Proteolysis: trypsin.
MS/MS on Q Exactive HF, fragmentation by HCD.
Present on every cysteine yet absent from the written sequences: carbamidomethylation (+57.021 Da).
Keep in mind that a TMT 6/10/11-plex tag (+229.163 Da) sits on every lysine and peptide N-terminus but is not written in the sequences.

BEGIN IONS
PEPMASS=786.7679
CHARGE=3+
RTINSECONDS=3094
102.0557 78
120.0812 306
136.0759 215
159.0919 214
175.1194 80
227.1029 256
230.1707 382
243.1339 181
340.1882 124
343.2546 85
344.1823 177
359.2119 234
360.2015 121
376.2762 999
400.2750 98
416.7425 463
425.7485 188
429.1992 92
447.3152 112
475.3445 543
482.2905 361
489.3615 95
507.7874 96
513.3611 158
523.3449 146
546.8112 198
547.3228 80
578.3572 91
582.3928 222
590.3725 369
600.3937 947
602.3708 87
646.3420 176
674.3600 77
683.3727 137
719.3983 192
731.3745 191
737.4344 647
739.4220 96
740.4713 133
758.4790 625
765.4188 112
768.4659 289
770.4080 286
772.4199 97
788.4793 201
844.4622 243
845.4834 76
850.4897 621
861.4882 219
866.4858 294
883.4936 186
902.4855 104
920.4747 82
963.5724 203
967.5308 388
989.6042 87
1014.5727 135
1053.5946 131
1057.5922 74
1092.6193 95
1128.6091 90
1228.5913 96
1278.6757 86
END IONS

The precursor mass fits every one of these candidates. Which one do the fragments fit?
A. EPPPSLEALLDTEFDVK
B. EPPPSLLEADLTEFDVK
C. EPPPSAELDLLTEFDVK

B, which is EPPPSLLEADLTEFDVK. The b and y ions that match come to 8 for A, 11 for B and 8 for C.

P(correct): 99%
Peaks accounted for: 102.0557 Imm-E, 120.0812 Imm-F, 230.1707 intact tag, 344.1823 internal-LTE, 359.2119 b1, 376.2762 y1, 429.1992 internal-LEAD, 475.3445 y2, 590.3725 y3, 719.3983 b5-H2O, 737.4344 y4, 850.4897 b6, 866.4858 y5, 963.5724 b7, 967.5308 y6, 1092.6193 b8, 1278.6757 b10